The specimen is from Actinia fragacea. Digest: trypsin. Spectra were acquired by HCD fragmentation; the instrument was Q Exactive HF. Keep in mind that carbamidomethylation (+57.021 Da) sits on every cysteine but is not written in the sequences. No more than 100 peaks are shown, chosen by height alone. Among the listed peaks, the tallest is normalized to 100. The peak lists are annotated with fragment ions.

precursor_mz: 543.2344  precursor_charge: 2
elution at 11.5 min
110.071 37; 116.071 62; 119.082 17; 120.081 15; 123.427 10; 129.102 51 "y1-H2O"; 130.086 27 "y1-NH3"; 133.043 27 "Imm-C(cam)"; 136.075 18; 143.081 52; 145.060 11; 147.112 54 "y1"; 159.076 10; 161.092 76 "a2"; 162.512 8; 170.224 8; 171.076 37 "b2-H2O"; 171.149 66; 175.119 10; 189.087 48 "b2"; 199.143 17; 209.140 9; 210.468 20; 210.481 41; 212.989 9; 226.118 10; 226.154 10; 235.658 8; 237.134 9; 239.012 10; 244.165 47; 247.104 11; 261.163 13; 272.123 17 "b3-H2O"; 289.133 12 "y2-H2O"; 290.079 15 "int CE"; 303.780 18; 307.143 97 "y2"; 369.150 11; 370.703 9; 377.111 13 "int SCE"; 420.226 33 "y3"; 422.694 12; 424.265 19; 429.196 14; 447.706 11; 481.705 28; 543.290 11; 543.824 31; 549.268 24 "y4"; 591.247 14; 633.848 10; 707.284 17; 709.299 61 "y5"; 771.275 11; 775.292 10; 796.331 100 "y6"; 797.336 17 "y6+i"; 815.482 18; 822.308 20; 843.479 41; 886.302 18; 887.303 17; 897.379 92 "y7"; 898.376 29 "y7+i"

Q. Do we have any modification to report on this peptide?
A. No, there is none to report.

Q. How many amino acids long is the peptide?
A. 9 residues.

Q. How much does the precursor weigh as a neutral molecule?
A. 1084.454 Da, obtained as 2 × (m/z − 1.00728).

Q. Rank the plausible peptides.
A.
#1 STTSCELCK (prob. 0.99)

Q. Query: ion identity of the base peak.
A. The ion observed at m/z 796.331 is y6. It represents the last 6 residues (SCELCK), charge 1+.